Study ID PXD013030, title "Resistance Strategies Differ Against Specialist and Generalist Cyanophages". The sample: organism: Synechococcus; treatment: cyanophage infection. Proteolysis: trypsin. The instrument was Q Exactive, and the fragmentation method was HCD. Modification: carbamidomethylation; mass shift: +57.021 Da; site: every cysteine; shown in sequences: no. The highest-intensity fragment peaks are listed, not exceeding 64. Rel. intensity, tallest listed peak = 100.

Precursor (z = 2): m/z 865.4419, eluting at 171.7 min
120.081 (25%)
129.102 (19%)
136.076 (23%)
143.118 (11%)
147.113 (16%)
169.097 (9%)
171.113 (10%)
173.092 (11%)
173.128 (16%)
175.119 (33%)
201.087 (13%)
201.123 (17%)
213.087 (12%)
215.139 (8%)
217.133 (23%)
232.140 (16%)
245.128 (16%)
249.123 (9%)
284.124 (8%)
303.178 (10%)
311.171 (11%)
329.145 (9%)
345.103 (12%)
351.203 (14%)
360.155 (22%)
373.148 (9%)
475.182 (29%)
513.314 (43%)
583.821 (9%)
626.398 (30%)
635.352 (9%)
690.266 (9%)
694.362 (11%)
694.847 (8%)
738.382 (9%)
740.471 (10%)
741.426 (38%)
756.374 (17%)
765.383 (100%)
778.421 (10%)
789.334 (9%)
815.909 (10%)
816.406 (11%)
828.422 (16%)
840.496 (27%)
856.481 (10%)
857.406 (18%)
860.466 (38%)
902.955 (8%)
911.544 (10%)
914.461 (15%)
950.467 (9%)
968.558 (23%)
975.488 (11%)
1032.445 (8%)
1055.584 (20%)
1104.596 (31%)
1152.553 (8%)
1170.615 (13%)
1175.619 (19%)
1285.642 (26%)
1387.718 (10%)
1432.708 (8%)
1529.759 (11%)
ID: VTPFDDSGAVDLPLAGR
Estimated confidence: 0.99
Molecular formula: C76H120N20O26
Intensity explained: 56%
Cleavages seen: 14 of 16
Precursor neutral mass: 1728.869 Da
Specificity: one end was not made by the enzyme
Fragment annotation: [(765.383, "y15++"), (513.314, "y5"), (741.426, "y7"), (175.119, "y1"), (626.398, "y6"), (475.182, "internal-PFDD"), (840.496, "y8"), (1285.642, "y13"), (120.081, "imm. F"), (968.558, "y10"), (217.133, "internal-PF-CO"), (360.155, "internal-PFD"), (1055.584, "y11"), (756.374, "y15-H2O++"), (201.123, "b2"), (232.140, "y2"), (173.128, "a2"), (245.128, "internal-PF"), (1170.615, "y12"), (1529.759, "y15"), (143.118, "internal-AV-CO"), (816.406, "y16++ isotope"), (171.113, "internal-AV"), (303.178, "y3"), (815.909, "y16++"), (1432.708, "y14")]